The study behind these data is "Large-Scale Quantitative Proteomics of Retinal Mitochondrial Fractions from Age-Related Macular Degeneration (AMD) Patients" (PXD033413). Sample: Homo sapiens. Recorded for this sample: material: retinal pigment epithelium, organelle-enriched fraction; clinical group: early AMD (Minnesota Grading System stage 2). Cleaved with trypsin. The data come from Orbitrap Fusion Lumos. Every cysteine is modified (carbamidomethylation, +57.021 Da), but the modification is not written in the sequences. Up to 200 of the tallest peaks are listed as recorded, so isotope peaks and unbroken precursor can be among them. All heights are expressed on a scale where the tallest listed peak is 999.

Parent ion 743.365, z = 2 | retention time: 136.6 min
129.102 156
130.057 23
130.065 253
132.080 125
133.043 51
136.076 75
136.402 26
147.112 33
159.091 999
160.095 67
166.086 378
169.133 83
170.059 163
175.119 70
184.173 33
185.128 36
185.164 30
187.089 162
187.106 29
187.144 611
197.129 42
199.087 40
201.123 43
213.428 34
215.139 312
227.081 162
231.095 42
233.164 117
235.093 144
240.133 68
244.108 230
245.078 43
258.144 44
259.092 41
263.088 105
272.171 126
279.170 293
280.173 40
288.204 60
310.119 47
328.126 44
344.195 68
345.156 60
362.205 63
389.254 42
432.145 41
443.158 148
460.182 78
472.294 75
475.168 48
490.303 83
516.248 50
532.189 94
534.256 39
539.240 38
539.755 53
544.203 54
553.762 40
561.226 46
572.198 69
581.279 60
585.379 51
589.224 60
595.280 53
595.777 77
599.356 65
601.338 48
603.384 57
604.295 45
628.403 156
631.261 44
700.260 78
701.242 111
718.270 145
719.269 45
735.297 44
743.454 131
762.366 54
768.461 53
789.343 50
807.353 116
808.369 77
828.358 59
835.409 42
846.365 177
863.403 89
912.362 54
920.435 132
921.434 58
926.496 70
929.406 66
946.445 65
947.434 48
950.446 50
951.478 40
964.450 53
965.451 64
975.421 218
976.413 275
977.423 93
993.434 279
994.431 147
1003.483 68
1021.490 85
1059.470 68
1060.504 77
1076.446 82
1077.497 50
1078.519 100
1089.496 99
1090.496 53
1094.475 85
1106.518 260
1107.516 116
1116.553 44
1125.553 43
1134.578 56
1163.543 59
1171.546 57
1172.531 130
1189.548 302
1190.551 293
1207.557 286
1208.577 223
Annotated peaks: y1 +F at 166.086, y2 +I at 279.170, y6 at 768.461, b2 +WG at 244.108, b3 +T at 345.156, b4 +D at 460.182, b5 +E at 589.224, b6 +E at 718.270, b7 +K at 846.365, b8 +F at 993.434, b9 +I at 1106.518, b9 2+ at 553.762, b10 +T at 1207.557, b10 2+ at 604.295, y3-H2O at 362.205, b6-H2O at 700.260, b7-H2O at 828.358, b8-H2O at 975.421, b8-NH3 at 976.413, b9-NH3 at 1089.496, b10-H2O at 1189.548, b10-H2O 2+ at 595.280, b10-NH3 2+ at 595.777, a9 at 1078.519, internal-KFI at 389.254, internal-TDEE at 475.168, internal-KFIT at 490.303, internal-EEKF at 534.256, immonium W at 159.091, immonium W isotope at 160.095, y2 isotope at 280.173, b6 isotope at 719.269, b8-NH3 isotope at 977.423, b8 isotope at 994.431, b9-NH3 isotope at 1090.496, b9 isotope at 1107.516, b10-H2O isotope at 1190.551
Potential peptides:
  WGTDEEKFITIF - confident
Elemental formula: C71H100N14O21 | Theoretical neutral mass: 1484.7187 Da | Share of listed intensity explained: 44% | Protein: Annexin A5 (ANXA5, P08758) | Species: Homo sapiens | Measured neutral mass: 1484.715 Da | Peptide ends: one end was not made by the enzyme